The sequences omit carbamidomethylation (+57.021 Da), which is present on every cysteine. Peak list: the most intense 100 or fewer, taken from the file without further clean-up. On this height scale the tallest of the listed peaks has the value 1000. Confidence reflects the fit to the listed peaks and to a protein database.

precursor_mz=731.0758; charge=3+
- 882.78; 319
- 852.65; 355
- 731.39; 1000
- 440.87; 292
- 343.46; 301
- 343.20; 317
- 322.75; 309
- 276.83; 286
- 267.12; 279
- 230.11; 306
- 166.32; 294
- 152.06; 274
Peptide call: TQIVKPAQYGNVINYLEIK
Confidence: uncertain, 60%
Also possible: nothing close
Marked peaks: b3 at 343.20 | b2 at 230.11

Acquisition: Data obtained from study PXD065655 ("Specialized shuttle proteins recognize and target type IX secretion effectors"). The sample was taken from Flavobacterium johnsoniae. Sample details: strain: CJ1827 (streptomycin-resistant derivative of ATCC 17061); material: cell lysate; medium: Casitone Yeast Extract (CYE); extract: anti-GFP co-immunoprecipitation after DSSO cross-linking. The digesting enzyme was trypsin. The instrument used was Q Exactive Plus. Fragment peaks have been charge-reduced to 1+ wherever their charge could be determined.